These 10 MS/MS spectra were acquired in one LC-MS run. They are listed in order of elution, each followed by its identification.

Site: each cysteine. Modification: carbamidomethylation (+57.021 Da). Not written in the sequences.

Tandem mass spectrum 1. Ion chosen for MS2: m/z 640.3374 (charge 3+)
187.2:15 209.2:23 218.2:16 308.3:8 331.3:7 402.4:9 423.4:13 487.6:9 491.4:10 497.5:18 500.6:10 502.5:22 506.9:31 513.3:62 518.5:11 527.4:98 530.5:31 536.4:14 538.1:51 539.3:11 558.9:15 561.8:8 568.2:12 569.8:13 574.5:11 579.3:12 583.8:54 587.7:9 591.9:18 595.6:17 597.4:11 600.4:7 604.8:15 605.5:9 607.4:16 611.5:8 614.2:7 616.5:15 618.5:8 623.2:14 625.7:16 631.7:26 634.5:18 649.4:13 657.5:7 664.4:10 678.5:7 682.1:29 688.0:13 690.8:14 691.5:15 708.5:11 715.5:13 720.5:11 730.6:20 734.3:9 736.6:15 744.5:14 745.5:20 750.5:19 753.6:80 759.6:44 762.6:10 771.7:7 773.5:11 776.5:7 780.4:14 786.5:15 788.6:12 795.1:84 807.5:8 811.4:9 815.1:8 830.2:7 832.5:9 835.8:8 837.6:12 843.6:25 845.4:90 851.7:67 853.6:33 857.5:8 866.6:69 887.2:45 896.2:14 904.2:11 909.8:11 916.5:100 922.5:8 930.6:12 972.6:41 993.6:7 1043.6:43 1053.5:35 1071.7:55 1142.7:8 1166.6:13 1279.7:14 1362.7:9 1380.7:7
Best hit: TIEDRDDAHLITHALAK (confident, 99%)
Elemental formula: C82H135N25O28; Share of listed intensity explained: 53%
Fragment matches:
* 218.2 = y2+
* 331.3 = y3+
* 402.4 = y4+
* 539.3 = y5+
* 753.6 = y7+
* 866.6 = y8+
* 502.5 = y9++
* 538.1 = y10++
* 595.6 = y11++
* 788.6 = y14++
* 909.8 = y16++
* 308.3 = b5++
* 845.4 = b7+
* 423.4 = b7++
* 916.5 = b8+
* 1053.5 = b9+
* 527.4 = b9++
* 1166.6 = b10+
* 583.8 = b10++
* 1279.7 = b11+
* 1380.7 = b12+
* 690.8 = b12++
* 759.6 = b13++
* 506.9 = b13+++
* 795.1 = b14++
* 530.5 = b14+++
* 851.7 = b15++
* 887.2 = b16++
* 518.5 = b9-H2O++
* 1362.7 = b12-H2O+
* 750.5 = b13-H2O++
* 187.2 = a2+
* 634.5 = parent-H2O+++

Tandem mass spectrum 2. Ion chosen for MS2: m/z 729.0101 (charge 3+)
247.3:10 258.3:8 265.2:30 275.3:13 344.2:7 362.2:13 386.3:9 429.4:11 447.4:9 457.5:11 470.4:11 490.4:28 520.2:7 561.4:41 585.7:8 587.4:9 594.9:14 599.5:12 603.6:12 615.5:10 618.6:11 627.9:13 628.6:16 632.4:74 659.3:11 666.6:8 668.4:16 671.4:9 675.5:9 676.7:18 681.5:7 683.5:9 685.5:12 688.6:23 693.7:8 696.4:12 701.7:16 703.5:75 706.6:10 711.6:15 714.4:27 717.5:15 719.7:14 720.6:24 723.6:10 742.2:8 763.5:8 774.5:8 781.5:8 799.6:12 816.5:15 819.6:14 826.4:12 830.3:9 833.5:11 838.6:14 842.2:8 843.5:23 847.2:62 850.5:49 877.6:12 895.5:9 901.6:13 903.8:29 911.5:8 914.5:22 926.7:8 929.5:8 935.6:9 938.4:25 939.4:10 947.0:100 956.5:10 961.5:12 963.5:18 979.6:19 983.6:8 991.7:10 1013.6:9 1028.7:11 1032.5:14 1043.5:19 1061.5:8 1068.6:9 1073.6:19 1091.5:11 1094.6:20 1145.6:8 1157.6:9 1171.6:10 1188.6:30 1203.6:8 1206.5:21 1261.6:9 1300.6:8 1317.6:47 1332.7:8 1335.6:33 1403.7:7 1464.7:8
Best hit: EYSIGRQEQDEFAAASQQK (confident, 99%)
Elemental formula: C92H141N27O35; Share of listed intensity explained: 53%
Fragment matches:
* 275.3 = y2+
* 490.4 = y4+
* 561.4 = y5+
* 632.4 = y6+
* 703.5 = y7+
* 850.5 = y8+
* 979.6 = y9+
* 1094.6 = y10+
* 676.7 = y12++
* 847.2 = y15++
* 903.8 = y16++
* 947.0 = y17++
* 1028.7 = y18++
* 706.6 = b6+
* 963.5 = b8+
* 1091.5 = b9+
* 1206.5 = b10+
* 1335.6 = b11+
* 668.4 = b11++
* 742.2 = b12++
* 386.3 = y3-NH3+
* 685.5 = y7-H2O+
* 833.5 = y8-NH3+
* 362.2 = b3-H2O+
* 816.5 = b7-H2O+
* 1073.6 = b9-H2O+
* 1188.6 = b10-H2O+
* 594.9 = b10-H2O++
* 1317.6 = b11-H2O+
* 1464.7 = b12-H2O+
* 265.2 = a2+
* 935.6 = a8+

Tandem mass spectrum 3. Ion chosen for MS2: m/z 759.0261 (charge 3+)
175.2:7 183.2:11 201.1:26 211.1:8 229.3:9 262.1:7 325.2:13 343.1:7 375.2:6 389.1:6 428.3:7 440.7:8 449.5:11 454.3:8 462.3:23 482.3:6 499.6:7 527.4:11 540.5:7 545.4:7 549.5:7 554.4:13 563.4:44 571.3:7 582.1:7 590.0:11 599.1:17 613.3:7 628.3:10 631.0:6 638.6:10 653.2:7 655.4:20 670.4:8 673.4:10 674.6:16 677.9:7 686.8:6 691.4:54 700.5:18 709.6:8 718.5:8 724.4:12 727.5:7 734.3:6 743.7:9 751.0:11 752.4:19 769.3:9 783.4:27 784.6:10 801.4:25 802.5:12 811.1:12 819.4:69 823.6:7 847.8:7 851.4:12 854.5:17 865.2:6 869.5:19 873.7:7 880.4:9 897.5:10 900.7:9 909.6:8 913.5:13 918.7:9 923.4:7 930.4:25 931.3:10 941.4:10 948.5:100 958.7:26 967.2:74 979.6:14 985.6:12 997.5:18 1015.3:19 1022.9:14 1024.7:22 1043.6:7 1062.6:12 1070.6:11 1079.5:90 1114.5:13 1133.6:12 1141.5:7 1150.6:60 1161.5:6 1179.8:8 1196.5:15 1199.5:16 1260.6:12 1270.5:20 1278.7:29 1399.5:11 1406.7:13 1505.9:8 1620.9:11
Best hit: EVNPSKDVQQAMEQQTSAER (confident, 99%)
Elemental formula: C91H151N29O37S; Share of listed intensity explained: 60%
Fragment matches:
* 175.2 = y1+
* 375.2 = y3+
* 462.3 = y4+
* 691.4 = y6+
* 819.4 = y7+
* 948.5 = y8+
* 1079.5 = y9+
* 540.5 = y9++
* 1150.6 = y10+
* 1278.7 = y11+
* 1406.7 = y12+
* 1620.9 = y14+
* 811.1 = y14++
* 918.7 = y16++
* 967.2 = y17++
* 229.3 = b2+
* 343.1 = b3+
* 527.4 = b5+
* 655.4 = b6+
* 869.5 = b8+
* 997.5 = b9+
* 599.1 = b11++
* 545.4 = y5-H2O+
* 673.4 = y6-H2O+
* 801.4 = y7-H2O+
* 930.4 = y8-H2O+
* 1133.6 = y10-NH3+
* 631.0 = y11-H2O++
* 909.6 = y16-H2O++
* 211.1 = b2-H2O+
* 325.2 = b3-H2O+
* 752.4 = b7-H2O+
* 851.4 = b8-H2O+
* 979.6 = b9-H2O+
* 554.4 = b10-H2O++
* 590.0 = b11-H2O++
* 201.1 = a2+
* 563.4 = y5+ or b10++
* 802.5 = y7-H2O+ iso1
* 931.3 = y8-H2O+ iso1

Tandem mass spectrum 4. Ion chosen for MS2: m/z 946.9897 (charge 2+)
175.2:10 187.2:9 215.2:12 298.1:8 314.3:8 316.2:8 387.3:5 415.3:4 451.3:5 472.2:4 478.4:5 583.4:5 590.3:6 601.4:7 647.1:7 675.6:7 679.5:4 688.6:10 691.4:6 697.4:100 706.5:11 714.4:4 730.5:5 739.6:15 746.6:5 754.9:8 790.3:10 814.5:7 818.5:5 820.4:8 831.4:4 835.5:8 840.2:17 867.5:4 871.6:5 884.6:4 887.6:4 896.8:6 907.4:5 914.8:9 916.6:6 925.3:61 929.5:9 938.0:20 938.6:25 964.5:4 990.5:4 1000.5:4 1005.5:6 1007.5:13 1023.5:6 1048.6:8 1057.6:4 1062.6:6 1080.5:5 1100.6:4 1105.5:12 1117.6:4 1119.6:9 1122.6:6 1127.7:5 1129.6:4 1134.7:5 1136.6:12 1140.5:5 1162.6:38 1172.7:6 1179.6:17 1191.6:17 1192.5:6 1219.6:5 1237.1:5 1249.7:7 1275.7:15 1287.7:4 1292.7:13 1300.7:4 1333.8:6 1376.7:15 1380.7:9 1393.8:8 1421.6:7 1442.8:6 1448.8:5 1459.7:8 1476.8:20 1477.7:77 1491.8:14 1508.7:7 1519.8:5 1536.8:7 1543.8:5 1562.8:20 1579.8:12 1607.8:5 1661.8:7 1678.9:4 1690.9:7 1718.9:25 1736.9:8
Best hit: TLVADTLGGTEEVRFER (confident, 99%)
Elemental formula: C81H133N23O29; Share of listed intensity explained: 47%
Fragment matches:
* 175.2 = y1+
* 451.3 = y3+
* 706.5 = y5+
* 835.5 = y6+
* 964.5 = y7+
* 1122.6 = y9+
* 1179.6 = y10+
* 1292.7 = y11+
* 1393.8 = y12+
* 697.4 = y12++
* 1508.7 = y13+
* 754.9 = y13++
* 1579.8 = y14+
* 790.3 = y14++
* 1678.9 = y15+
* 840.2 = y15++
* 215.2 = b2+
* 314.3 = b3+
* 601.4 = b6+
* 714.4 = b7+
* 929.5 = b10+
* 1442.8 = b14+
* 1718.9 = b16+
* 818.5 = y6-NH3+
* 1048.6 = y8-NH3+
* 1105.5 = y9-NH3+
* 1162.6 = y10-NH3+
* 1275.7 = y11-NH3+
* 1376.7 = y12-NH3+
* 1491.8 = y13-NH3+
* 1562.8 = y14-NH3+
* 1661.8 = y15-NH3+
* 583.4 = b6-H2O+
* 187.2 = a2+
* 472.2 = a5+
* 1690.9 = a16+
* 938.0 = parent-H2O++

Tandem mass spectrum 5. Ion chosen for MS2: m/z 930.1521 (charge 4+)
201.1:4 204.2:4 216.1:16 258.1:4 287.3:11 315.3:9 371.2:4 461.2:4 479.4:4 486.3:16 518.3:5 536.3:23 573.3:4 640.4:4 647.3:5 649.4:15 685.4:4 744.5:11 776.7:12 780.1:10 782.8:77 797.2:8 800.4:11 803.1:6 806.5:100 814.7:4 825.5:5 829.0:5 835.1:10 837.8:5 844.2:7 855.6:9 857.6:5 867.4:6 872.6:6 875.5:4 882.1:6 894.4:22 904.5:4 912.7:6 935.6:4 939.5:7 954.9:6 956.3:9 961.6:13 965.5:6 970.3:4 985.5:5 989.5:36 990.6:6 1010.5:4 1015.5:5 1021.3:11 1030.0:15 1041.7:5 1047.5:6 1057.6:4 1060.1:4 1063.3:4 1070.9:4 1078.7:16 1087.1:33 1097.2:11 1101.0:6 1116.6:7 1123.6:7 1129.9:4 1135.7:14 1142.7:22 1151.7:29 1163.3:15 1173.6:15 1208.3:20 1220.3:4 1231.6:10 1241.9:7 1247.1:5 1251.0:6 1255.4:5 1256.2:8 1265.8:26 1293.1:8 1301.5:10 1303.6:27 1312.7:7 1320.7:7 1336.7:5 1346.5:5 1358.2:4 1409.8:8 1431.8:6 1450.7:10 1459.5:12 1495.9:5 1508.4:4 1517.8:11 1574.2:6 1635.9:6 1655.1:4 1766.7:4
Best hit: SAGVPCLDGPYADIEDSDGFRESAENANMIGCDGK (confident, 99%)
Elemental formula: C152H233N43O60S3; Share of listed intensity explained: 31%
Fragment matches:
* 204.2 = y2+
* 536.3 = y5+
* 649.4 = y6+
* 894.4 = y8+
* 965.5 = y9+
* 640.4 = y12++
* 1087.1 = y20++
* 1151.7 = y21++
* 1208.3 = y22++
* 1265.8 = y23++
* 1301.5 = y24++
* 1459.5 = y27++
* 216.1 = b3+
* 315.3 = b4+
* 685.4 = b7+
* 800.4 = b8+
* 1303.6 = b13+
* 461.2 = y4-H2O+
* 518.3 = y5-H2O+
* 1142.7 = y21-H2O++
* 1450.7 = y27-H2O++
* 287.3 = a4+

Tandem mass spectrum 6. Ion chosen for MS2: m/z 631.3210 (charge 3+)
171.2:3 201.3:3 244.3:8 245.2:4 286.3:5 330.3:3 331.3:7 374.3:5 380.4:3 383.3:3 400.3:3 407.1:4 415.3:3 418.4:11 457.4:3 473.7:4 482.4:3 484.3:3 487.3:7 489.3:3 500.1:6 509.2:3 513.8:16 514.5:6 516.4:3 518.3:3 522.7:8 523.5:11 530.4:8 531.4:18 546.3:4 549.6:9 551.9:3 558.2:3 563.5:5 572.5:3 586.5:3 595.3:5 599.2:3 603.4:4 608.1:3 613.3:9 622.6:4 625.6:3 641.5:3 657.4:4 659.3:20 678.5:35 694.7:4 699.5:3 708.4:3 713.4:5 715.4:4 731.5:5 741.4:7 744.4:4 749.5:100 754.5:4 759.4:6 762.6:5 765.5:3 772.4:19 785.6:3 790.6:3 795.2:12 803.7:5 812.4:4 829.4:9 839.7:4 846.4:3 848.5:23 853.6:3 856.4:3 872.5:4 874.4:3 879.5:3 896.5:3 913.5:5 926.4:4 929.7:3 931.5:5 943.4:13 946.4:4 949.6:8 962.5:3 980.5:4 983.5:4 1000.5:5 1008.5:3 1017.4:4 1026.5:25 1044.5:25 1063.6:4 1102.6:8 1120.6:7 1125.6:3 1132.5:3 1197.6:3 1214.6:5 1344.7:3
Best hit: IGDPM[Oxidation]ELGNTVAFLSSPK (confident, 99%)
Elemental formula: C83H134N20O28S; Share of listed intensity explained: 58%
Fragment matches:
* 244.3 = y2+
* 331.3 = y3+
* 418.4 = y4+
* 531.4 = y5+
* 678.5 = y6+
* 749.5 = y7+
* 848.5 = y8+
* 949.6 = y9+
* 1063.6 = y10+
* 1120.6 = y11+
* 171.2 = b2+
* 286.3 = b3+
* 383.3 = b4+
* 530.4 = b5+
* 659.3 = b6+
* 772.4 = b7+
* 829.4 = b8+
* 943.4 = b9+
* 1044.5 = b10+
* 522.7 = b10++
* 1214.6 = b12+
* 400.3 = y4-H2O+
* 731.5 = y7-H2O+
* 795.2 = y15-H2O++
* 1026.5 = b10-H2O+
* 513.8 = b10-H2O++
* 1125.6 = b11-H2O+

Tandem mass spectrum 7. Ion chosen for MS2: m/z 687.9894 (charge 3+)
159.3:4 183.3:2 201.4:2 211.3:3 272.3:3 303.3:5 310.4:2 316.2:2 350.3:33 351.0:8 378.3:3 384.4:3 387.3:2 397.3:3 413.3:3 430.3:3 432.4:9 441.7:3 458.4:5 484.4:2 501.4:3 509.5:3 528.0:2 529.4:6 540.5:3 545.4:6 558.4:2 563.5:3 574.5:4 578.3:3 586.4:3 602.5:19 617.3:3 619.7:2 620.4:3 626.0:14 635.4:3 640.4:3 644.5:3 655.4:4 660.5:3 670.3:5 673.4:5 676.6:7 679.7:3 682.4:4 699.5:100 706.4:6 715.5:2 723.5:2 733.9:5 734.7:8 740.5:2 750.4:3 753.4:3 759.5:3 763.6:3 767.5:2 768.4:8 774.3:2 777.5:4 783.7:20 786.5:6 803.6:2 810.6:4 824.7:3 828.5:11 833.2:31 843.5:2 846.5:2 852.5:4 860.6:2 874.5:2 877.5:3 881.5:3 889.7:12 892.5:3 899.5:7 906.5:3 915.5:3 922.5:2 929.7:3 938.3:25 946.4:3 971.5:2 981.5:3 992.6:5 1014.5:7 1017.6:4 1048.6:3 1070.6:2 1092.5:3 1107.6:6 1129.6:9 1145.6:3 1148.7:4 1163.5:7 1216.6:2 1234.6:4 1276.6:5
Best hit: AAEWAGSLFDDAEPGIEGAR (confident, 99%)
Elemental formula: C90H132N24O32; Share of listed intensity explained: 45%
Fragment matches:
* 303.3 = y3+
* 432.4 = y4+
* 545.4 = y5+
* 602.5 = y6+
* 699.5 = y7+
* 350.3 = y7++
* 828.5 = y8+
* 899.5 = y9+
* 1014.5 = y10+
* 1129.6 = y11+
* 1276.6 = y12+
* 767.5 = y15++
* 272.3 = b3+
* 458.4 = b4+
* 529.4 = b5+
* 586.4 = b6+
* 673.4 = b7+
* 786.5 = b8+
* 1048.6 = b10+
* 1163.5 = b11+
* 1234.6 = b12+
* 881.5 = y9-H2O+
* 768.4 = b8-H2O+
* 915.5 = b9-H2O+
* 1145.6 = b11-H2O+

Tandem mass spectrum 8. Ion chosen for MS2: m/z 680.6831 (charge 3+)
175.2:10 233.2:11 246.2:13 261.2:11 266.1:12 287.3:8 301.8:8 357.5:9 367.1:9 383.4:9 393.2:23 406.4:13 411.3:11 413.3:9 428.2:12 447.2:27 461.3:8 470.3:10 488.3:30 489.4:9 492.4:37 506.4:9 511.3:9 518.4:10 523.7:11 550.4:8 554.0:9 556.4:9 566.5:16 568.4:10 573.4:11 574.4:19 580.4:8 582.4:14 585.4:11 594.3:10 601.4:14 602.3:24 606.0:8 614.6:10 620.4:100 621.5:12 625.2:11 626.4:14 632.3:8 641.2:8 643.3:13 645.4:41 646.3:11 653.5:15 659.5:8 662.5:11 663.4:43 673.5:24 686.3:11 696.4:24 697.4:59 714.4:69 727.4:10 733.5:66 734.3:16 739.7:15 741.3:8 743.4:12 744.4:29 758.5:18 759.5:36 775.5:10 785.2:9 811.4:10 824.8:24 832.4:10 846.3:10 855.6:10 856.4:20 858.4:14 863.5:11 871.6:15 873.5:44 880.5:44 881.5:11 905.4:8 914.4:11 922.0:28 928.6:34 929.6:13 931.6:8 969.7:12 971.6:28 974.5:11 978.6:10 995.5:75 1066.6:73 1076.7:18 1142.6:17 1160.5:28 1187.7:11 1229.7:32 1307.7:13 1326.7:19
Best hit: QWITNAPYADFVQLFAR (confident, 99%)
Elemental formula: C97H138N24O25; Share of listed intensity explained: 36%
Fragment matches:
* 175.2 = y1+
* 246.2 = y2+
* 393.2 = y3+
* 506.4 = y4+
* 733.5 = y6+
* 880.5 = y7+
* 995.5 = y8+
* 1066.6 = y9+
* 1229.7 = y10+
* 1326.7 = y11+
* 428.2 = b3+
* 643.3 = b5+
* 714.4 = b6+
* 811.4 = b7+
* 974.5 = b8+
* 1160.5 = b10+
* 1307.7 = b11+
* 511.3 = b4-H2O+
* 696.4 = b6-H2O+
* 697.4 = b6-NH3+
* 645.4 = b11-H2O++
* 863.5 = y15++ or y7-NH3+
* 734.3 = y6+ iso1
* 881.5 = y7+ iso1

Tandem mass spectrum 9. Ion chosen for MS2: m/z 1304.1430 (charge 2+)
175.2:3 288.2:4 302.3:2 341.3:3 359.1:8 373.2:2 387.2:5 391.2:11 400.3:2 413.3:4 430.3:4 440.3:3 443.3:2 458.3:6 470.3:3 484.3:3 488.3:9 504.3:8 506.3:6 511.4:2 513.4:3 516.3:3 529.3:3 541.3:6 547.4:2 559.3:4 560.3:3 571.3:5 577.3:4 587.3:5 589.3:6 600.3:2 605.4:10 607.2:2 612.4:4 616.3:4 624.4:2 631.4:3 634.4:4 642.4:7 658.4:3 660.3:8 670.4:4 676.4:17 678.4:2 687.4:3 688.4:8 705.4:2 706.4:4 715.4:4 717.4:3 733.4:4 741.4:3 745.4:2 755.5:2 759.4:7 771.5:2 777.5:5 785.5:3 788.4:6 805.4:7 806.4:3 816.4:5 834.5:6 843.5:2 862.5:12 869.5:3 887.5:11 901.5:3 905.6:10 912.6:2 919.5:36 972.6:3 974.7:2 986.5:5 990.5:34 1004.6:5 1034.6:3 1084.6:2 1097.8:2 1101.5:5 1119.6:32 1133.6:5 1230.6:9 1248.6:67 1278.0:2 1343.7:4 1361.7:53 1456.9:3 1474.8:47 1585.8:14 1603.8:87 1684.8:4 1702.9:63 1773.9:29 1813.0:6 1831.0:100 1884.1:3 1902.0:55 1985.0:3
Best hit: VTADAFTAGAVELIEEAGGEATLSER (confident, 98%)
Elemental formula: C111H179N29O43; Share of listed intensity explained: 83%
Fragment matches:
* 175.2 = y1+
* 391.2 = y3+
* 504.3 = y4+
* 676.4 = y6+
* 805.4 = y7+
* 862.5 = y8+
* 919.5 = y9+
* 990.5 = y10+
* 1119.6 = y11+
* 1248.6 = y12+
* 1361.7 = y13+
* 1474.8 = y14+
* 1603.8 = y15+
* 1702.9 = y16+
* 1773.9 = y17+
* 1831.0 = y18+
* 1902.0 = y19+
* 387.2 = b4+
* 458.3 = b5+
* 706.4 = b7+
* 777.5 = b8+
* 834.5 = b9+
* 905.6 = b10+
* 1004.6 = b11+
* 1133.6 = b12+
* 373.2 = y3-H2O+
* 658.4 = y6-H2O+
* 788.4 = y7-NH3+
* 901.5 = y9-H2O+
* 972.6 = y10-H2O+
* 1101.5 = y11-H2O+
* 1230.6 = y12-H2O+
* 1343.7 = y13-H2O+
* 1456.9 = y14-H2O+
* 1585.8 = y15-H2O+
* 1684.8 = y16-H2O+
* 1813.0 = y18-H2O+
* 1884.1 = y19-H2O+
* 440.3 = b5-H2O+
* 688.4 = b7-H2O+
* 759.4 = b8-H2O+
* 816.4 = b9-H2O+
* 887.5 = b10-H2O+
* 986.5 = b11-H2O+
* 359.1 = a4+
* 430.3 = a5+
* 577.3 = a6+
* 678.4 = a7+
* 605.4 = b6+ or y5+

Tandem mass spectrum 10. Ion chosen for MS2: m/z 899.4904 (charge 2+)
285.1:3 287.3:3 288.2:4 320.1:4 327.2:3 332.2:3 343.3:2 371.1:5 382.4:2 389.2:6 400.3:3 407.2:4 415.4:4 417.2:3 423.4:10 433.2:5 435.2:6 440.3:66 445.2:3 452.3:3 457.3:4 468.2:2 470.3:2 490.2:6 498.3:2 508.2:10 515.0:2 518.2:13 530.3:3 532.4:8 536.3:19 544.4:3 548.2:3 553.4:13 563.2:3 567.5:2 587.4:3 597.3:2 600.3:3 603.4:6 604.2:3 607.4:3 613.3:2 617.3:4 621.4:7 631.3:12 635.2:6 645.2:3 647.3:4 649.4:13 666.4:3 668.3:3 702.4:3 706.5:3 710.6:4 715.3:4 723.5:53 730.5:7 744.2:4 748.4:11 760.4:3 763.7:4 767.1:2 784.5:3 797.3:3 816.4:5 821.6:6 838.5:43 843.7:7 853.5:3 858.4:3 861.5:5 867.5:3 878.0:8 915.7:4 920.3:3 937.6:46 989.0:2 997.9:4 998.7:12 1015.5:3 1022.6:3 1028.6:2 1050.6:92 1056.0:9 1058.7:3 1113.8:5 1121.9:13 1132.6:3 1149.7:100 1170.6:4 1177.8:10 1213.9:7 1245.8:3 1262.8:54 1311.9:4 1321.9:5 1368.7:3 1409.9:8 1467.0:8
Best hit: TDDGFIVLVDGLLPPAR (confident, 99%)
Elemental formula: C82H132N20O25; Share of listed intensity explained: 68%
Fragment matches:
* 343.3 = y3+
* 440.3 = y4+
* 553.4 = y5+
* 666.4 = y6+
* 723.5 = y7+
* 838.5 = y8+
* 937.6 = y9+
* 1050.6 = y10+
* 1149.7 = y11+
* 1262.8 = y12+
* 1409.9 = y13+
* 1467.0 = y14+
* 332.2 = b3+
* 389.2 = b4+
* 649.4 = b6+
* 748.4 = b7+
* 861.5 = b8+
* 1132.6 = b11+
* 423.4 = y4-NH3+
* 706.5 = y7-NH3+
* 821.6 = y8-NH3+
* 371.1 = b4-H2O+
* 518.2 = b5-H2O+
* 631.3 = b6-H2O+
* 730.5 = b7-H2O+
* 508.2 = a5+
* 621.4 = a6+
* 536.3 = b5+ or y5-NH3+

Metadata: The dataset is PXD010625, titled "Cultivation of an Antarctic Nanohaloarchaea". Experimental condition: run type: fraction series; organism: Candidatus Nanohaloarchaeum antarcticus with Halorubrum lacusprofundi (enrichment co-culture); material: cells (whole cell protein extract); extract: SDS-PAGE gel slice, in-gel trypsin digest; fraction: gel slice below 52 kDa. Protease: trypsin. Analysis was carried out on Orbitrap Fusion Lumos. Expect fragment mass errors of up to 0.5 m/z.